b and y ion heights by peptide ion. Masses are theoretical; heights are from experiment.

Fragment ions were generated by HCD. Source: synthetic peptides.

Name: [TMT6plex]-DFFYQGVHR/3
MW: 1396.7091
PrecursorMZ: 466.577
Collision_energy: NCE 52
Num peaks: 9
156.593 2 y2++
175.119 26 y1
312.178 6 y2
345.197 100 b1
411.246 1 y3
468.268 7 y4
492.266 26 b2
596.326 1 y5
639.334 4 b3

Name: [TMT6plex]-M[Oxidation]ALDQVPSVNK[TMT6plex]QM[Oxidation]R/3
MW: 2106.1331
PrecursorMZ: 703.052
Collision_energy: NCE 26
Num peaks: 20
175.119 15 y1
377.206 12 b1
448.243 4 b2
450.213 2 y3
461.261 2 y5++
510.795 3 y6++
561.327 11 b3
602.837 57 y8++
652.371 8 y9++
676.354 76 b4
716.401 100 y10++
773.914 8 y11++
804.412 33 b5
829.471 4 b11++
830.456 11 y12++
865.975 24 y13++
903.481 30 b6
921.514 5 y5
967.018 12 b13++
1204.667 20 y8

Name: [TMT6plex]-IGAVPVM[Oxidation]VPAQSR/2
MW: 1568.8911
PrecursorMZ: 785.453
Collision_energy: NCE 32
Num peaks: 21
175.119 10 y1
262.151 2 y2
343.254 30 b1
390.210 1 y3
400.276 13 b2
471.313 60 b3
500.766 2 y9++
558.299 16 y5
570.381 100 b4
657.368 6 y6
667.434 2 b5
766.502 9 b6
804.403 2 y7
903.472 1 y8
913.538 7 b7
1000.524 39 y9
1012.606 8 b8
1099.593 5 y10
1170.630 3 y11
1227.651 15 y12
1395.787 1 b12

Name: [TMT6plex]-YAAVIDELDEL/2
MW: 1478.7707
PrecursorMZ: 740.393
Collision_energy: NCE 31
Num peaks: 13
132.102 4 y1
261.145 5 y2
376.171 6 y3
393.234 7 b1
464.271 8 b2
535.308 33 b3
634.376 100 b4
747.460 77 b5
862.487 58 b6
991.530 89 b7
1104.614 23 b8
1219.641 24 b9
1348.683 5 b10

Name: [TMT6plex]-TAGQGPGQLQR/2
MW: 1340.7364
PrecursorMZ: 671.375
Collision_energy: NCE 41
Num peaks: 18
175.119 100 y1
303.178 17 y2
331.218 56 b1
402.255 34 b2
416.262 11 y3
459.276 37 b3
544.320 4 y4
587.335 73 b4
601.342 5 y5
644.357 98 b5
698.394 24 y6
755.416 35 y7
798.431 27 b7
883.474 12 y8
926.489 48 b8
940.496 30 y9
1011.533 47 y10
1039.573 9 b9

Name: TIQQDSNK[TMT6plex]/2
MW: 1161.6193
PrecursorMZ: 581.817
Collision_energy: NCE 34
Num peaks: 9
215.139 32 b2
343.198 18 b3
376.276 55 y1
474.751 4 y6++
490.319 39 y2
577.351 89 y3
692.378 100 y4
820.436 69 y5
948.495 31 y6

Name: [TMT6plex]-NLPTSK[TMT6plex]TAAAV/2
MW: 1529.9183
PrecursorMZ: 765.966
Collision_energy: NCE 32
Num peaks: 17
189.123 2 y2
344.213 54 b1
457.297 73 b2
537.821 4 y9++
550.347 14 b6++
594.363 3 y10++
600.871 26 b7++
636.390 54 b8++
655.398 6 b4
671.908 100 b9++
707.427 100 b10++
742.430 4 b5
789.503 4 y6
876.535 5 y7
977.583 4 y8
1074.636 70 y9
1187.720 14 y10

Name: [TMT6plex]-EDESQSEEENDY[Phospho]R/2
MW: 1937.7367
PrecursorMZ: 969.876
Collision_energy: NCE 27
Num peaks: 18
175.119 10 y1
359.213 14 b1
418.149 100 y2
474.240 40 b2
533.176 4 y3
603.282 14 b3
647.219 14 y4
690.314 5 b4
776.261 9 y5
818.373 12 b5
905.304 7 y6
1034.448 10 b7
1121.378 11 y8
1163.490 9 b8
1292.533 13 b9
1336.469 8 y10
1465.511 15 y11
1521.603 44 b11

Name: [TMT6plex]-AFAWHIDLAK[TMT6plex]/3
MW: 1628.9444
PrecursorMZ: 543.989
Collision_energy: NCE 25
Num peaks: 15
376.276 16 y1
394.758 1 y5++
421.729 100 b5++
447.313 32 y2
463.287 12 y6++
478.271 39 b6++
519.313 5 b3
535.785 66 b7++
560.397 23 y3
592.327 26 b8++
627.845 10 b9++
675.424 64 y4
705.392 16 b4
788.508 24 y5
842.451 6 b5

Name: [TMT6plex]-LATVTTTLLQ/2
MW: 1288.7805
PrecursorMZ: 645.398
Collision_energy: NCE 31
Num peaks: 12
147.076 100 y1
260.160 76 y2
343.254 4 b1
373.245 4 y3
414.291 4 b2
515.339 11 b3
614.407 38 b4
715.455 29 b5
816.503 18 b6
917.551 53 b7
1030.635 38 b8
1143.719 22 b9

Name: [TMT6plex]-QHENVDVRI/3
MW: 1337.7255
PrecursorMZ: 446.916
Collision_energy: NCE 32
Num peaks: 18
132.102 2 y1
248.147 57 b2++
288.203 7 y2
312.669 65 b3++
358.229 59 b1
369.690 77 b4++
387.271 100 y3
419.224 10 b5++
476.738 34 b6++
491.259 3 y8++
495.288 68 b2
502.298 39 y4
526.272 1 b7++
601.367 16 y5
624.330 7 b3
715.410 29 y6
738.373 4 b4
844.452 8 y7

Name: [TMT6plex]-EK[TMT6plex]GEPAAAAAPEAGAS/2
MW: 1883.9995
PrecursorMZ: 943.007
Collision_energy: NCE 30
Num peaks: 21
305.146 4 y4
359.213 1 b1
531.241 50 y6
602.278 9 y7
606.853 22 b8++
642.372 53 b9++
673.315 1 y8
677.890 100 b10++
716.471 2 b2
726.417 2 b11++
790.938 23 b12++
826.456 17 b13++
854.967 18 b14++
890.486 13 b15++
902.535 12 b4
983.479 2 y12
1070.625 3 b6
1141.662 6 b7
1212.699 9 b8
1283.736 18 b9
1354.773 42 b10